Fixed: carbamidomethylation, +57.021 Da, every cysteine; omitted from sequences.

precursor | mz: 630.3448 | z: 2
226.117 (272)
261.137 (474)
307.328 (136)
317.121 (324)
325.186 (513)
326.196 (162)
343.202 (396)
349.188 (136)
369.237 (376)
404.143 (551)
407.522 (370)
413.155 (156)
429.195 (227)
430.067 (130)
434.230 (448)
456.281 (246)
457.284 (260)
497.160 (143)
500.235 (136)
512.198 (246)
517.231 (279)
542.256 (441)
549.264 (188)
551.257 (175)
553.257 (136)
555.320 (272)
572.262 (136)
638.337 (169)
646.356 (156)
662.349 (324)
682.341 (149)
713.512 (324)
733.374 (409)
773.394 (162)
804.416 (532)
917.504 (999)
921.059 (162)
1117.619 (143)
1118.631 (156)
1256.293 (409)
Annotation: 434.230 is y_4; 549.264 is y_5; 662.349 is y_6; 733.374 is y_7; 804.416 is y_8; 917.504 is y_9; 1117.619 is y_11; 343.202 is b_3; 456.281 is b_4; 325.186 is b_3-H2O; 1118.631 is y_11+i
Proposed sequence: [Carbamyl]-VSILAAIDEASK (low, 40%)
Precursor neutral mass: 1258.675 Da

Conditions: Sample organism: Ovis aries. enzyme=trypsin. These spectra were measured on timsTOF Pro.